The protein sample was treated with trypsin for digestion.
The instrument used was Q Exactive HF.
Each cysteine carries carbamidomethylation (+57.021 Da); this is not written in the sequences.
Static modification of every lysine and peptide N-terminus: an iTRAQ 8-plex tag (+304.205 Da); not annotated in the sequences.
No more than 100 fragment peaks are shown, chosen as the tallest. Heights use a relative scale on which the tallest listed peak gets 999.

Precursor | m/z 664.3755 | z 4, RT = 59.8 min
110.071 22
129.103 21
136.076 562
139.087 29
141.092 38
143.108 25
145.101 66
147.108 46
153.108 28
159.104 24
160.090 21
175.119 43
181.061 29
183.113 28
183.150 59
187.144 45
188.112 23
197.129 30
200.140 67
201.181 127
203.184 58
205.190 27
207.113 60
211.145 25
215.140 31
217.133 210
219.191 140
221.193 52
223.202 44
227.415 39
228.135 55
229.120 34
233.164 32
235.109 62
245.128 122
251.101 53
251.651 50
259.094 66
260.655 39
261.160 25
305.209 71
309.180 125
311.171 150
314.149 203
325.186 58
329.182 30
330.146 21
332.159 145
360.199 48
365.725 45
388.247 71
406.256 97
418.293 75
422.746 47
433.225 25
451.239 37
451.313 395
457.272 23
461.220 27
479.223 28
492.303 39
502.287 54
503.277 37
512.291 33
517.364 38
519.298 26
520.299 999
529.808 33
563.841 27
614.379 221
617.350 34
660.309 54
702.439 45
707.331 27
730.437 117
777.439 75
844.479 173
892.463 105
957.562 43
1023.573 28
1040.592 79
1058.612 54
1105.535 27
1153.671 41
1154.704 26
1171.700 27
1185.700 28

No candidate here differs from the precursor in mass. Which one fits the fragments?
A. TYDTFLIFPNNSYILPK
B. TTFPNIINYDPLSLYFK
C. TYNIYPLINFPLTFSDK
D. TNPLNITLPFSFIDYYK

Best fit: D

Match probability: 90%
Peak labels: {"Imm-Y": 136.076, "int(PL-CO)": 183.150, "int(LN-CO)": 200.140, "int(PL)": 211.145, "int(PF-CO)": 217.133, "int(LN)": 228.135, "int(FI-CO)": 233.164, "int(PF)": 245.128, "int(FI)": 261.160, "whole tag": 305.209, "int(NIT-H2O)": 311.171, "int(PFS-H2O)": 314.149, "int(NPL)": 325.186, "int(NIT)": 329.182, "int(PFS)": 332.159, "b1": 406.256, "y1": 451.313, "int(PFSF)": 479.223, "a2": 492.303, "b2-H2O": 502.287, "y5^2+": 503.277, "b2": 520.299, "y2": 614.379, "b3": 617.350, "a4": 702.439, "int(PFSFID)": 707.331, "b4": 730.437, "y3": 777.439, "b5": 844.479, "y4": 892.463, "b6": 957.562, "b7-H2O": 1040.592, "b7": 1058.612, "b8-H2O": 1153.671, "b8": 1171.700}